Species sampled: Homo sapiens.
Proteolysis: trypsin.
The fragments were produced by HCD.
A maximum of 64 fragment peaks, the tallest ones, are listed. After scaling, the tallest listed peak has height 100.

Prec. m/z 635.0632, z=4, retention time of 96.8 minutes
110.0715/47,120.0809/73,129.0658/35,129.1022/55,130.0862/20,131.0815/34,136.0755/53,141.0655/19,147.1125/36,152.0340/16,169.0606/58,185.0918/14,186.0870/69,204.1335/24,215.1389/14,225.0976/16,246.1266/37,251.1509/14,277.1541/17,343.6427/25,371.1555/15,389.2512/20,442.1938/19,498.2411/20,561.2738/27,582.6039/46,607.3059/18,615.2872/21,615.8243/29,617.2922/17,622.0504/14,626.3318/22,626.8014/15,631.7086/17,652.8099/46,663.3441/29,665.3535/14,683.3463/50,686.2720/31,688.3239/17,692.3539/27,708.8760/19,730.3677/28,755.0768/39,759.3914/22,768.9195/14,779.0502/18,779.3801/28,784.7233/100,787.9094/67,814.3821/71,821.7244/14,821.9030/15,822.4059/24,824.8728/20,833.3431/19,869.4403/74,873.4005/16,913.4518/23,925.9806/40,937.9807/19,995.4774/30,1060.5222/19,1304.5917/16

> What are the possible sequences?
GQYNSHLYGTSVQSVREVAEQGK (secure)

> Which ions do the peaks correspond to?
H immonium at 110.0715, y1-H2O at 129.1022, y1-NH3 at 130.0862, Y immonium at 136.0755, y1 at 147.1125, b2-NH3 at 169.0606, b2 at 186.0870, y2 at 204.1335, SH internal at 225.0976, HL internal at 251.1509, LY internal at 277.1541, y11-NH3²⁺ at 607.3059, y11²⁺ at 615.8243, y18³⁺ at 663.3441, y12²⁺ at 665.3535, y19³⁺ at 692.3539, y13²⁺ at 708.8760, y20³⁺ at 730.3677, y14²⁺ at 759.3914, y21³⁺ at 784.7233, y15²⁺ at 787.9094, y16²⁺ at 869.4403, y17²⁺ at 925.9806

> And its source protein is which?
Disks large homolog 4 (DLG4, P78352), residues 602 to 624.